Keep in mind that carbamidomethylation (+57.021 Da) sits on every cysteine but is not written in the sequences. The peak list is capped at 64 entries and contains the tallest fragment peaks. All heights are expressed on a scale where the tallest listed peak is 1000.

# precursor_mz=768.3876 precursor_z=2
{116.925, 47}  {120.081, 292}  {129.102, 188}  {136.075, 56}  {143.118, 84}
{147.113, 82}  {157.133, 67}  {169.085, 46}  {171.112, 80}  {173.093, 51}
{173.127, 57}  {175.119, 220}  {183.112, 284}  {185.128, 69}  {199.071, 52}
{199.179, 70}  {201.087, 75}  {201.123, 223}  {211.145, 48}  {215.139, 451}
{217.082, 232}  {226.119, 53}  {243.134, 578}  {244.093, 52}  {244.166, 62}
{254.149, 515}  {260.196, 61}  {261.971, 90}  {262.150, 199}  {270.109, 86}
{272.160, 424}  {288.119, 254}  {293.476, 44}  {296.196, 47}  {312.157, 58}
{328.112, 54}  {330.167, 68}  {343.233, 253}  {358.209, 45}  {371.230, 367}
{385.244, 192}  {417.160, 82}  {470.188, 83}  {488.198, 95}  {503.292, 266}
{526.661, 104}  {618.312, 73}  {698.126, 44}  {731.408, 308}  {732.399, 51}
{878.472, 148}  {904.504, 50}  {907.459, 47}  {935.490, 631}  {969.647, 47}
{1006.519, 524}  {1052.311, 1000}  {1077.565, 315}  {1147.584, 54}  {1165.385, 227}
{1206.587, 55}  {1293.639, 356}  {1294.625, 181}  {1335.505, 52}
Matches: {"IESEAAGFLDQISR": "high"}
Modified residues: none | Molecular formula: C66H106N18O24 | Monoisotopic mass: 1534.7627 Da | Precursor error: -1.4 ppm | Intensity explained: 54% | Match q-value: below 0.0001 | Source protein: Proteasome activator PA28 C-terminal domain-containing protein (TRIADDRAFT_22387, B3RQI2) | Observed mass: 1534.761 Da | Residues the ladder does not order: I1-E2, Q11-I12
Labelled peaks:
{116.925, 47} [unassigned]  {120.081, 292} [imm F]  {129.102, 188} [unassigned]  {136.075, 56} [unassigned]  {143.118, 84} [unassigned]
{147.113, 82} [unassigned]  {157.133, 67} [unassigned]  {169.085, 46} [unassigned]  {171.112, 80} [unassigned]  {173.093, 51} [int. EA-28]
{173.127, 57} [int. IS-28]  {175.119, 220} [y1]  {183.112, 284} [int. IS-18]  {185.128, 69} [unassigned]  {199.071, 52} [int. ES-18]
{199.179, 70} [unassigned]  {201.087, 75} [int. EA]  {201.123, 223} [int. IS]  {211.145, 48} [unassigned]  {215.139, 451} [a2]
{217.082, 232} [int. ES]  {226.119, 53} [unassigned]  {243.134, 578} [b2]  {244.093, 52} [int. DQ]  {244.166, 62} [unassigned]
{254.149, 515} [unassigned]  {260.196, 61} [unassigned]  {261.971, 90} [unassigned]  {262.150, 199} [y2]  {270.109, 86} [int. SEA-18]
{272.160, 424} [unassigned]  {288.119, 254} [int. SEA]  {293.476, 44} [unassigned]  {296.196, 47} [unassigned]  {312.157, 58} [b3-18]
{328.112, 54} [unassigned]  {330.167, 68} [b3]  {343.233, 253} [unassigned]  {358.209, 45} [y3-17]  {371.230, 367} [unassigned]
{385.244, 192} [unassigned]  {417.160, 82} [int. ESEA]  {470.188, 83} [unassigned]  {488.198, 95} [unassigned]  {503.292, 266} [y4]
{526.661, 104} [unassigned]  {618.312, 73} [y5]  {698.126, 44} [unassigned]  {731.408, 308} [y6]  {732.399, 51} [unassigned]
{878.472, 148} [y7]  {904.504, 50} [unassigned]  {907.459, 47} [unassigned]  {935.490, 631} [y8]  {969.647, 47} [unassigned]
{1006.519, 524} [y9]  {1052.311, 1000} [unassigned]  {1077.565, 315} [y10]  {1147.584, 54} [unassigned]  {1165.385, 227} [unassigned]
{1206.587, 55} [unassigned]  {1293.639, 356} [y12]  {1294.625, 181} [unassigned]  {1335.505, 52} [unassigned]

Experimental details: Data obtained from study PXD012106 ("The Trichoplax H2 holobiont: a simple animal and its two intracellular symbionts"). Taxon: Trichoplax sp. H2. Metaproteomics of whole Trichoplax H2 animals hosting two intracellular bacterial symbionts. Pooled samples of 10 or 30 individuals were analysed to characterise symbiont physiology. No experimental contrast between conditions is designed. Sample conditions: material: whole animals. The proteins were cleaved with trypsin. Spectra from Q Exactive, fragmentation method HCD.